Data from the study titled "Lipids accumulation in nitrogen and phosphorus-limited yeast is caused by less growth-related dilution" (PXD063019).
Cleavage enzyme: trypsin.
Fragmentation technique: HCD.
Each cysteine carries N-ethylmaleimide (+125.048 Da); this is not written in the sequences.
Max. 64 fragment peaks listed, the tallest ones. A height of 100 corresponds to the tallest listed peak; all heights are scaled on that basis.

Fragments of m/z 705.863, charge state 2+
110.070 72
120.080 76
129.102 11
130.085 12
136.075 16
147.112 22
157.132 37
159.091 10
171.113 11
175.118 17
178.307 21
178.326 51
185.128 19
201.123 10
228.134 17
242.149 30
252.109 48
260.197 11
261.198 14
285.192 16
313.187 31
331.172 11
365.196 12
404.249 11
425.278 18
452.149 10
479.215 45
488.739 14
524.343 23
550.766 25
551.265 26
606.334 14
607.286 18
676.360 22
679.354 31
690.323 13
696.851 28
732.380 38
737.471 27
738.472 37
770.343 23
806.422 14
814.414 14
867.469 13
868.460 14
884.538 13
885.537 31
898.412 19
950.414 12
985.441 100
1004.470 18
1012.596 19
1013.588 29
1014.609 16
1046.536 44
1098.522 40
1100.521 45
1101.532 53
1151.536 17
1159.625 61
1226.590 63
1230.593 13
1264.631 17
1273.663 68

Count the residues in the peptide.
Residues: 11.

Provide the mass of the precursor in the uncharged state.
1409.711 Da [(m/z − 1.00728) × 2].

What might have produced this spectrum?
- HNLSLNPCFIK (prob. 0.99)

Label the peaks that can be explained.
147.112 y1
260.197 y2
732.380 y5
1046.536 y8
1159.625 y9
1273.663 y10
252.109 b2
365.196 b3
679.354 b6
1004.470 b8
1151.536 b9
1264.631 b10
129.102 y1-H2O
130.085 y1-NH3
331.172 b6-H2O++
696.851 parent-H2O++
110.070 H immonium
120.080 F immonium

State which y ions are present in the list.
y1, y2, y5, y8, y9 and y10.

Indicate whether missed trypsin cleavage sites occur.
Missed cleavages: none.